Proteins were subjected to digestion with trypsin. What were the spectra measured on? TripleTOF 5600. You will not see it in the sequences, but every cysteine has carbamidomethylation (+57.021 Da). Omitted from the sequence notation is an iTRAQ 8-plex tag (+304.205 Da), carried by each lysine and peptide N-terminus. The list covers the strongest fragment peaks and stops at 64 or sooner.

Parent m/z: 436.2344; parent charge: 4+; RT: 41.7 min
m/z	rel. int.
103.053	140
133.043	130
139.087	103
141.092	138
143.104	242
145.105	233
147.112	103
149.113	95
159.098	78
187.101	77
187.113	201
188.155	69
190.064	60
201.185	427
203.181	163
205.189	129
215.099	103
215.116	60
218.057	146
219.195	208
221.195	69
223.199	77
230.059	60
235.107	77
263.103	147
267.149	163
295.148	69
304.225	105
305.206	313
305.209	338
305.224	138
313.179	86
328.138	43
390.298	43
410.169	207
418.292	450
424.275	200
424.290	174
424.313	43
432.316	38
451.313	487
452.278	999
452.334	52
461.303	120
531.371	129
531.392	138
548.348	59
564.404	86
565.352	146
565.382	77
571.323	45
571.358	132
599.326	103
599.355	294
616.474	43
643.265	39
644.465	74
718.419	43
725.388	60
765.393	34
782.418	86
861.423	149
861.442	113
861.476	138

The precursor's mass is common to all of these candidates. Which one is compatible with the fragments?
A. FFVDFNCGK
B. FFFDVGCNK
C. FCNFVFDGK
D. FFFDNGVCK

Option B. In terms of matched b and y ions, the counts are 4 for A, 7 for B, 2 for C and 4 for D.

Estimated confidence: confident, 99%
What each peak is: b1 = 452.278 | y1 = 451.313 | cleaved tag = 305.209 | b2 = 599.355 | FFD internal = 410.169 | a1 = 424.290 | y2 = 565.352 | a2 = 571.358 | imm(C(cam)) = 133.043 | b4 = 861.442 | y4 = 782.418 | y3 = 725.388 | a3 = 718.419 | y4-NH3 = 765.393